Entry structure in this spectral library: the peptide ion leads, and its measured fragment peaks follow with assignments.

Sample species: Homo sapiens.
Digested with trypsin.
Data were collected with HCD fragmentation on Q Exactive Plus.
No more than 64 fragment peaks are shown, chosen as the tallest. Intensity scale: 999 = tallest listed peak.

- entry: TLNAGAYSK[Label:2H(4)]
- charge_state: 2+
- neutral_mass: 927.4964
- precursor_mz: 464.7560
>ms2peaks
101.071|87
129.103|19
130.065|37
133.127|40 <y1-H2O+>
134.112|18 <y1-NH3+>
136.076|80 <immonium Y>
137.116|30
142.123|18
143.118|37
145.096|23
147.115|26
151.138|43 <y1+>
155.127|25
158.092|17 <int. NA-CO>
169.133|18
173.129|27
186.088|37 <int. NA>
186.124|18
187.144|999 <a2+>
197.129|13 <b2-H2O+>
201.123|14
203.102|15
215.139|129 <b2+>
220.160|17 <y2-H2O+>
238.170|98 <y2+>
243.109|45 <int. NAG>
251.103|17 <int. YS>
252.177|52
262.119|15
292.131|14 <int. GAY>
314.146|76 <int. NAGA>
329.183|19 <b3+>
343.017|18
360.031|16
361.027|65
372.152|18
380.155|20
381.145|13
390.211|47
398.167|12
401.233|76 <y3+>
412.213|17
431.085|22
432.188|14
460.185|18
472.187|24
472.272|29 <y4+>
477.212|17
503.293|69
529.293|97 <y5+>
564.242|13
567.291|14
585.273|14
600.330|104 <y6+>
610.319|14
621.308|13
639.356|44
650.339|22
696.354|17
697.347|77 <y7-NH3+>
713.366|18
714.372|333 <y7+>
725.342|14
827.454|19 <y8+>
Probability correct: 99%

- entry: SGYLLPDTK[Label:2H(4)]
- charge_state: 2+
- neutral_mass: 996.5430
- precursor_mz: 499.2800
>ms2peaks
117.066|33 <a2+>
120.081|999
129.103|17
133.128|59 <y1-H2O+>
134.111|29 <y1-NH3+>
136.076|560 <immonium Y>
145.061|35 <b2+>
146.097|10
147.113|12
151.138|57 <y1+>
172.072|14
191.118|129
193.097|20
199.180|13
201.069|60
213.087|30
221.092|13
222.176|18
227.175|16
233.051|14
234.173|26 <y2-H2O+>
249.160|47
251.178|10
252.185|164 <y2+>
277.154|36
279.197|52
287.099|22
303.117|69
308.124|130 <b3+>
314.151|40
334.176|12 <int. GYL>
341.107|18
342.150|11
348.138|175
350.135|11
358.136|17
359.108|18
367.214|20 <y3+>
376.132|40
376.207|19
393.241|108
394.240|19
400.183|17
421.208|20 <b4+>
425.208|15
426.201|11
427.217|13 <int. LPDT>
446.257|38 <y4-H2O+>
457.177|18
463.257|11
464.266|286 <y4+>
491.243|16
508.267|122
559.339|17 <y5-H2O+>
576.343|11
577.350|138 <y5+>
604.331|16
621.351|242
628.240|17
690.435|90 <y6+>
832.389|22
849.408|212
853.500|16 <y7+>
910.530|11
Probability correct: 99%

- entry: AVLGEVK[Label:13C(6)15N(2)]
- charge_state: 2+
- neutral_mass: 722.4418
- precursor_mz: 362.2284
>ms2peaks
84.045|60 <immonium E-H2O>
84.081|39
86.097|340 <immonium L/I>
86.103|19
88.039|25
88.106|16
90.095|18
102.055|36 <immonium E>
120.081|48
129.019|63
129.102|32
131.118|23
133.128|36
136.076|58
137.104|38
137.117|87 <y1-H2O+>
143.118|999 <a2+>
147.114|20
151.139|34
155.128|125 <y1+>
159.077|49 <int. GE-CO>
167.082|24
169.134|53
171.113|320 <b2+>
185.082|45
185.165|32 <int. VL-CO>
186.085|65
187.072|50 <int. GE>
197.128|17
201.123|23
213.160|16 <int. VL>
232.076|17
236.184|26 <y2-H2O+>
248.191|85
250.087|19
254.195|273 <y2+>
272.161|16
277.178|16 <y5++>
286.141|24 <int. GEV>
294.182|16
295.186|21
298.210|16
299.183|18
300.156|252 <int. LGE>
326.826|94
327.809|17
330.699|31
344.017|18
344.838|24
345.818|17
364.120|26
365.229|36 <y3-H2O+>
371.231|60
375.237|33
383.238|16 <y3+>
399.226|51 <int. VLGE>
409.197|16
440.260|232 <y4+>
476.305|22
538.300|39
552.340|21
553.345|558 <y5+>
623.341|18
652.413|35 <y6+>
Probability correct: 99%